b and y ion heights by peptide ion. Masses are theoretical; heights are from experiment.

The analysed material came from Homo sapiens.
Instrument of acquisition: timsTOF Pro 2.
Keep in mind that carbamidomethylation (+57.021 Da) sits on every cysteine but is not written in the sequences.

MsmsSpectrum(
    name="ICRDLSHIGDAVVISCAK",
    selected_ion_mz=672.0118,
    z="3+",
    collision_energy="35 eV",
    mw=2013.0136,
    data=[(289.652, 10, "y_5++"), (373.187, 31, "b_6++"), (378.181, 28, "y_3"), (441.716, 100, "b_7++"), (465.213, 80, "y_4"), (498.258, 43, "b_8++"), (526.769, 36, "b_9++"), (545.250, 29, "b_4"), (566.805, 36, "y_11++"), (578.297, 16, "y_5"), (584.282, 90, "b_10++"), (619.801, 81, "b_11++"), (635.335, 25, "y_12++"), (658.334, 27, "b_5"), (669.335, 77, "b_12++"), (677.365, 42, "y_6"), (718.869, 67, "b_13++"), (735.393, 40, "y_14++"), (745.366, 62, "b_6"), (775.411, 44, "b_14++"), (776.433, 56, "y_7"), (818.927, 36, "b_15++"), (847.471, 30, "y_8"), (882.425, 68, "b_7"), (898.943, 30, "b_16++"), (934.461, 23, "b_17++"), (950.972, 33, "y_17++"), (962.498, 37, "y_9"), (995.509, 15, "b_8"), (1019.519, 79, "y_10"), (1132.603, 48, "y_11")]
)

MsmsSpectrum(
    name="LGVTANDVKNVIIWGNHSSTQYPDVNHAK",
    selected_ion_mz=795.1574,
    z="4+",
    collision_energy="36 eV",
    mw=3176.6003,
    data=[(371.229, 37, "b_4"), (390.704, 100, "y_7++"), (442.266, 63, "b_5"), (472.235, 49, "y_8++"), (506.775, 53, "b_10++"), (556.309, 55, "b_6"), (568.320, 33, "y_5"), (612.851, 38, "b_12++"), (669.393, 43, "b_13++"), (671.336, 24, "b_7"), (683.347, 36, "y_6"), (742.350, 54, "y_13++"), (762.433, 13, "b_14++"), (770.404, 48, "b_8"), (780.400, 90, "y_7"), (790.943, 52, "b_15++"), (799.371, 23, "y_14++"), (827.882, 21, "y_15++"), (898.499, 17, "b_9"), (920.922, 57, "y_16++"), (943.463, 22, "y_8"), (977.464, 53, "y_17++"), (1003.526, 55, "b_19++"), (1012.542, 18, "b_10"), (1034.006, 37, "y_18++"), (1054.050, 52, "b_20++"), (1071.522, 13, "y_9"), (1083.540, 44, "y_19++"), (1111.611, 25, "b_11"), (1118.079, 40, "b_21++"), (1140.561, 15, "y_20++"), (1199.611, 34, "b_22++"), (1224.695, 16, "b_12"), (1259.601, 22, "y_11"), (1337.779, 29, "b_13"), (1483.692, 25, "y_13")]
)

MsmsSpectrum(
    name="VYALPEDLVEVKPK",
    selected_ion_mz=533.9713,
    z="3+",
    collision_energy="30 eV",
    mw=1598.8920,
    data=[(244.166, 22, "y_2"), (263.139, 17, "b_2"), (334.176, 69, "b_3"), (372.261, 38, "y_3"), (447.260, 25, "b_4"), (471.329, 19, "y_4"), (544.313, 21, "b_5"), (577.327, 100, "y_10++"), (600.372, 32, "y_5"), (633.869, 49, "y_11++"), (669.387, 20, "y_12++"), (699.440, 23, "y_6"), (750.919, 14, "y_13++"), (788.383, 32, "b_7"), (812.524, 14, "y_7"), (901.467, 2, "b_8"), (927.551, 37, "y_8"), (1056.594, 10, "y_9"), (1153.646, 38, "y_10"), (1266.730, 6, "y_11"), (1337.767, 10, "y_12")]
)

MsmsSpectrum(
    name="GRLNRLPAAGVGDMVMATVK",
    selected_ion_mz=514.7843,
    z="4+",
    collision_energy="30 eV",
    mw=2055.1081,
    data=[(246.181, 17, "y_2"), (324.691, 17, "y_6++"), (347.229, 16, "y_3"), (390.211, 24, "y_7++"), (418.266, 20, "y_4"), (439.770, 15, "b_8++"), (475.288, 27, "b_9++"), (503.799, 27, "b_10++"), (549.307, 67, "y_5"), (553.333, 36, "b_11++"), (581.844, 18, "b_12++"), (639.357, 100, "b_13++"), (648.375, 27, "y_6"), (704.878, 52, "b_14++"), (754.412, 29, "b_15++"), (779.415, 10, "y_7"), (855.451, 10, "b_17++"), (894.442, 11, "y_8"), (949.569, 7, "b_9"), (951.464, 23, "y_9")]
)

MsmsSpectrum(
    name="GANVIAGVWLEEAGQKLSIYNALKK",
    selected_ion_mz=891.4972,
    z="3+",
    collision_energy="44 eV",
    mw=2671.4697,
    data=[(243.109, 42, "b_3"), (342.177, 38, "b_4"), (455.261, 71, "b_5"), (526.298, 59, "b_6"), (573.372, 65, "y_5"), (583.320, 31, "b_7"), (682.388, 7, "b_8"), (736.435, 19, "y_6"), (846.470, 31, "y_15++"), (849.519, 11, "y_7"), (903.012, 39, "y_16++"), (936.551, 17, "y_8"), (996.052, 48, "y_17++"), (1045.586, 27, "y_18++"), (1074.097, 42, "y_19++"), (1109.615, 100, "y_20++"), (1110.594, 32, "b_11"), (1166.157, 53, "y_21++")]
)

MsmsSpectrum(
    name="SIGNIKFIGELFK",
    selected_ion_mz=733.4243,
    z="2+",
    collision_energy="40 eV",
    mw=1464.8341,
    data=[(258.145, 36, "b_3"), (294.181, 35, "y_2"), (372.188, 39, "b_4"), (407.265, 70, "y_3"), (485.272, 49, "b_5"), (593.329, 61, "y_5"), (613.367, 39, "b_6"), (706.413, 29, "y_6"), (760.435, 66, "b_7"), (853.482, 100, "y_7"), (873.519, 46, "b_8"), (981.577, 6, "y_8"), (1059.583, 36, "b_10"), (1094.661, 11, "y_9"), (1172.667, 34, "b_11"), (1208.704, 14, "y_10"), (1265.725, 23, "y_11"), (1319.736, 21, "b_12"), (1378.809, 25, "y_12")]
)

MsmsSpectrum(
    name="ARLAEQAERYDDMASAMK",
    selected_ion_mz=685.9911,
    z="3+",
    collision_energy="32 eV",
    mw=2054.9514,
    data=[(278.153, 5, "y_2"), (349.190, 33, "y_3"), (436.222, 35, "y_4"), (513.278, 35, "b_9++"), (541.309, 37, "b_5"), (594.263, 26, "y_10++"), (638.300, 35, "y_6"), (652.323, 79, "b_11++"), (669.368, 23, "b_6"), (709.837, 100, "b_12++"), (753.327, 5, "y_7"), (758.332, 49, "y_13++"), (775.357, 30, "b_13++"), (854.391, 50, "b_15++"), (868.354, 17, "y_8"), (869.448, 35, "b_8"), (889.910, 85, "b_16++"), (914.914, 43, "y_16++"), (955.430, 63, "b_17++"), (1025.549, 23, "b_9")]
)

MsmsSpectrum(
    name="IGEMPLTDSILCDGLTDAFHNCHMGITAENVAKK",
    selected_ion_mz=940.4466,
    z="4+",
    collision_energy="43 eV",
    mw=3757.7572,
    data=[(300.155, 40, "b_3"), (742.380, 19, "b_7"), (759.436, 94, "y_7"), (860.484, 27, "y_8"), (928.948, 100, "y_16++"), (973.568, 39, "y_9"), (1451.686, 37, "y_26++")]
)

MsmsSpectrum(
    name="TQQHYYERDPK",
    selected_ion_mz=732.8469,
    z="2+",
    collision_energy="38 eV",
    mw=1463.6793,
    data=[(244.166, 60, "y_2"), (358.172, 11, "b_3"), (658.294, 87, "b_5"), (807.400, 100, "y_6"), (821.358, 51, "b_6"), (950.400, 23, "b_7"), (970.463, 89, "y_7"), (1106.501, 57, "b_8"), (1107.522, 62, "y_8"), (1221.528, 63, "b_9"), (1235.580, 21, "y_9")]
)

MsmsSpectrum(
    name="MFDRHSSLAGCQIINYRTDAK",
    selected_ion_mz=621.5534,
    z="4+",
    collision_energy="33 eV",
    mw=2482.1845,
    data=[(387.671, 41, "b_6++"), (431.187, 17, "b_7++"), (434.220, 7, "y_7++"), (487.729, 74, "b_8++"), (523.248, 41, "b_9++"), (550.244, 36, "b_4"), (551.759, 57, "b_10++"), (611.333, 73, "y_10++"), (687.303, 23, "b_5"), (695.803, 39, "b_12++"), (719.859, 51, "y_12++"), (755.378, 45, "y_13++"), (855.436, 100, "y_15++"), (861.367, 30, "b_7"), (867.432, 78, "y_7"), (980.516, 54, "y_8"), (1045.488, 41, "b_9"), (1093.600, 31, "y_9")]
)

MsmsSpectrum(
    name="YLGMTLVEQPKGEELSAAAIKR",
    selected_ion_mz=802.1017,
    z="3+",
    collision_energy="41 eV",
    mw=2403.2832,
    data=[(277.155, 82, "b_2"), (334.176, 37, "b_3"), (465.217, 35, "b_4"), (479.788, 71, "y_9++"), (487.335, 49, "y_4"), (572.820, 56, "y_11++"), (629.409, 32, "y_6"), (636.867, 45, "y_12++"), (659.347, 57, "b_12++"), (679.348, 52, "b_6"), (685.394, 100, "y_13++"), (716.441, 46, "y_7"), (788.390, 19, "b_14++"), (813.944, 46, "y_15++"), (829.525, 63, "y_8"), (863.478, 71, "y_16++"), (907.459, 36, "b_8"), (920.020, 60, "y_17++"), (958.568, 57, "y_9"), (970.544, 48, "y_18++"), (1035.518, 52, "b_9"), (1036.064, 82, "y_19++"), (1064.575, 37, "y_20++"), (1132.571, 60, "b_10"), (1144.632, 55, "y_11"), (1369.780, 18, "y_13"), (1575.772, 24, "b_14"), (1626.881, 15, "y_15")]
)

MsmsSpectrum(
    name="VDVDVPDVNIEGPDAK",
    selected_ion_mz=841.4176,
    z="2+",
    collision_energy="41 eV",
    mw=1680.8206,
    data=[(215.103, 24, "b_2"), (314.171, 13, "b_3"), (429.198, 100, "b_4"), (430.230, 13, "y_4"), (487.251, 18, "y_5"), (528.266, 42, "b_5"), (616.294, 14, "y_6"), (625.319, 9, "b_6"), (729.378, 12, "y_7"), (740.346, 7, "b_7"), (839.415, 6, "b_8"), (843.421, 18, "y_8"), (942.489, 12, "y_9"), (953.457, 7, "b_9"), (1057.516, 21, "y_10"), (1066.542, 12, "b_10"), (1154.569, 65, "y_11"), (1195.584, 16, "b_11"), (1253.637, 8, "y_12"), (1368.664, 7, "y_13"), (1464.685, 11, "b_14"), (1467.733, 8, "y_14"), (1582.760, 6, "y_15")]
)